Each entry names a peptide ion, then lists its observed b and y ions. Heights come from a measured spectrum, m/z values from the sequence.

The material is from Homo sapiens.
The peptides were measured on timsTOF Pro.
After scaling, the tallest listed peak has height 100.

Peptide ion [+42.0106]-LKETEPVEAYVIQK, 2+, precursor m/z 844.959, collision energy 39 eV
275.171	85	y2
284.197	57	b2
388.255	35	y3
413.239	40	b3
487.324	22	y4
514.287	48	b4
643.330	100	b5
650.387	8	y5
721.424	51	y6
839.451	8	b7
850.467	38	y7
949.535	25	y8
968.494	24	b8
1039.531	17	b9
1046.588	32	y9
1175.631	42	y10
1276.678	20	y11
1301.662	16	b11
1405.721	36	y12

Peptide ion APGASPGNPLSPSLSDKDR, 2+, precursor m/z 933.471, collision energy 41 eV
384.188	98	b5
418.241	34	y3
652.305	67	b8
862.442	20	b10
917.469	100	y8
1004.501	18	y9
1246.643	18	b14
1482.755	64	y14

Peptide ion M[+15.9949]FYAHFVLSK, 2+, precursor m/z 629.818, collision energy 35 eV
234.145	33	y2
295.111	52	b2
347.229	55	y3
446.297	71	y4
458.174	99	b3
529.212	53	b4
593.366	100	y5
666.270	44	b5
730.425	54	y6
801.462	69	y7
813.339	12	b6
912.407	51	b7
964.525	34	y8
1025.491	9	b8
1111.594	10	y9

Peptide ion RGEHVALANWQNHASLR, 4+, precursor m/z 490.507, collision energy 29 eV
214.130	17	b2
288.203	11	y2
290.154	11	b5(2+)
292.169	17	y5(2+)
325.672	30	b6(2+)
343.172	65	b3
375.235	21	y3
382.214	30	b7(2+)
417.733	24	b8(2+)
446.272	22	y4
474.754	6	b9(2+)
480.231	100	b4
506.260	23	y8(2+)
563.281	20	y9(2+)
567.794	17	b10(2+)
579.300	12	b5
583.331	11	y5
598.800	25	y10(2+)
650.337	22	b6
655.342	18	y11(2+)
690.860	29	y12(2+)
697.374	38	y6
825.433	14	y7
834.458	6	b8
836.409	8	b15(2+)
948.501	6	b9
1011.512	19	y8
1125.555	12	y9
1134.580	8	b10
1196.592	13	y10

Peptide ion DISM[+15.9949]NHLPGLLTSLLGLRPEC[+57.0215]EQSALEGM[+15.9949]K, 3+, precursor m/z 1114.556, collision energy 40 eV
351.170	26	y3
480.212	31	y4
714.288	24	b6
754.893	83	b14(2+)
827.372	65	b7
1094.530	100	b10
1167.601	39	b21(2+)
1258.148	27	y23(2+)
1557.275	64	y28(2+)

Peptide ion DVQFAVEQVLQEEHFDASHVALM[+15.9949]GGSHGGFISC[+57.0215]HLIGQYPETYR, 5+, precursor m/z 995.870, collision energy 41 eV
215.103	31	b2
333.166	35	y5(2+)
338.182	57	y2
343.161	88	b3
439.230	15	y3
490.230	40	b4
561.267	25	b5
660.335	57	b6
665.325	15	y5
688.852	37	y11(2+)
789.378	22	b7
828.389	7	y6
917.436	16	b8
956.447	25	y7
970.970	14	y16(2+)
993.466	30	b17(2+)
999.481	41	y17(2+)
1013.469	63	y8
1016.505	29	b9
1105.511	51	b19(2+)
1111.526	31	y19(2+)
1126.553	25	y9
1129.589	14	b10
1155.045	67	b20(2+)
1168.547	100	y21(2+)
1239.637	7	y10
1242.065	62	y22(2+)
1320.624	43	b23(2+)
1334.126	43	y24(2+)
1386.690	45	b12

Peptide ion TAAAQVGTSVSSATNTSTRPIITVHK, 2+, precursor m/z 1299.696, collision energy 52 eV
284.172	100	y2
315.166	48	b4
383.240	12	y3
443.225	24	b5
484.288	33	y4
542.293	21	b6
597.372	11	y5
700.362	51	b8
807.509	85	y7
1151.690	60	y10
1252.737	10	y11
1366.780	54	y12

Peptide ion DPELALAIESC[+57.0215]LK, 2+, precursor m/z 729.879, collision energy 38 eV
213.087	21	b2
260.197	20	y2
342.130	100	b3
420.228	26	y3
455.214	23	b4
507.260	31	y4
526.251	76	b5
636.302	37	y5
639.335	49	b6
710.372	70	b7
749.386	51	y6
820.423	44	y7
823.456	17	b8
933.507	38	y8
1004.544	13	y9
1117.629	10	y10
1246.671	9	y11

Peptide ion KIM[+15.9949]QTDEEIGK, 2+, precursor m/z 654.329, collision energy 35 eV
204.134	67	y2
317.218	100	y3
389.222	31	b3
575.304	64	y5
618.328	55	b5
690.330	70	y6
733.355	43	b6
791.378	11	y7
862.398	37	b7
919.437	39	y8
991.440	44	b8
1066.472	10	y9
1104.524	50	b9

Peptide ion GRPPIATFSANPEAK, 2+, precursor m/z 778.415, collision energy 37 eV
347.193	79	y3
444.245	99	y4
521.319	62	b5
558.288	20	y5
592.357	18	b6
629.325	31	y6
693.404	34	b7
716.357	18	y7
840.473	100	b8
863.426	76	y8
927.505	81	b9
964.473	46	y9
998.542	29	b10
1035.510	31	y10
1112.585	40	b11
1209.637	22	b12
1338.680	25	b13
1342.700	60	y13